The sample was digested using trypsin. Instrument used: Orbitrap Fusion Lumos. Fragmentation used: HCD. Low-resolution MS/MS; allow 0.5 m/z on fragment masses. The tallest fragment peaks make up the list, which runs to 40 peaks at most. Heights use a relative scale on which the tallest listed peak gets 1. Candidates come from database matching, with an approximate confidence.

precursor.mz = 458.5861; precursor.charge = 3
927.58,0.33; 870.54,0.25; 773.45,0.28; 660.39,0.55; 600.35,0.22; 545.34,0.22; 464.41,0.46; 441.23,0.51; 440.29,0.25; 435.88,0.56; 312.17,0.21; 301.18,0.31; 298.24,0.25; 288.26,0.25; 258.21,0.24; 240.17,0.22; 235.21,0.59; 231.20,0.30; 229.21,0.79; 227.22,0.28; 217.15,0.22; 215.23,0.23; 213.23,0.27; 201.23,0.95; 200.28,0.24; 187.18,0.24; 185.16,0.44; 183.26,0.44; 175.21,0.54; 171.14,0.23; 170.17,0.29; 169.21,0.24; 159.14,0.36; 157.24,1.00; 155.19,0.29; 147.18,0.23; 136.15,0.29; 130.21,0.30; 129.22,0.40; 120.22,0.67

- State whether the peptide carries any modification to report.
  None.

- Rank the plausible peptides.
  ALDFGPIDELRK
Chance of being right: 99%

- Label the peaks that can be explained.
  120.22 is imm(F); 129.22 is y1-H2O; 147.18 is y1; 157.24 is a2; 185.16 is b2; 301.18 is b6^2; 435.88 is y7^2; 464.41 is y8^2; 545.34 is y4; 660.39 is y5; 773.45 is y6; 870.54 is y7; 927.58 is y8

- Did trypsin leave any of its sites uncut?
  Missed cleavage count: 1; located after R11.

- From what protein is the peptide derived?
  Anaerobic dimethyl sulfoxide reductase chain B (dmsB, P18776), residues 149 to 160.

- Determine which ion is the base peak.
  The identity of the m/z 157.24 peak is a2: the first 2 residues (AL), charge 1+, minus CO.

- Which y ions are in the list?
  y1, y4, y5, y6, y7 and y8.